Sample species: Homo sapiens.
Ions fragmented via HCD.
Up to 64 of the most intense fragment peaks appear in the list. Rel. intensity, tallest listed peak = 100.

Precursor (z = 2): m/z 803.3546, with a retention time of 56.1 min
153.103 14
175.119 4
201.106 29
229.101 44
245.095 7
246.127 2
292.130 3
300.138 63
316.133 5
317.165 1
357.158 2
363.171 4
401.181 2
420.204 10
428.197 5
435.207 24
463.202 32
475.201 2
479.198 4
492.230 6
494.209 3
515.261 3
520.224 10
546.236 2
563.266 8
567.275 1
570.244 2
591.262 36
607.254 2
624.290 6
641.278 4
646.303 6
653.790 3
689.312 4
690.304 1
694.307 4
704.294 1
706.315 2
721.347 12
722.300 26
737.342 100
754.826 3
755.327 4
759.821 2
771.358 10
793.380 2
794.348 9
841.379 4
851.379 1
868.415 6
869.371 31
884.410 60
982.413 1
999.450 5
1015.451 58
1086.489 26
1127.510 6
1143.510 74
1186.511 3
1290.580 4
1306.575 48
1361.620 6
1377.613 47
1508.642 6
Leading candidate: PMAYGAMFP[Oxidation]GFGGMR - fairly confident, 90%; else PMAYGAMFPGFGGM[Oxidation]R - doubtful, 5%
Modified residues: oxidation on P9
Intensity explained: 86%
From protein: Ameloblastin (AMBN, Q9NP70)
Measured neutral mass: 1604.695 Da
Residues whose order the peaks leave open: G12-M14
Assignments for the leading candidate: y1 175.119; a2 201.106; b2 229.101; AYG internal 292.130; b3 300.138; y4 420.204; a4 435.207; b4 463.202; a5 492.230; b5 520.224; a6 563.266; y5 567.275; b6 591.262; y6 624.290; y12(2+) 653.790; y13(2+) 689.312; a7 694.307; b7-H2O 704.294; b7 722.300; y7 737.342; y14(2+) 754.826; y14(2+) isotope 755.327; precursor-H2O(2+) 794.348; a8 841.379; b8 869.371; y8 884.410; b9 982.413; y9 1015.451; y10 1086.489; y11 1143.510; b11 1186.511; y12 1306.575; y13 1377.613; y14 1508.642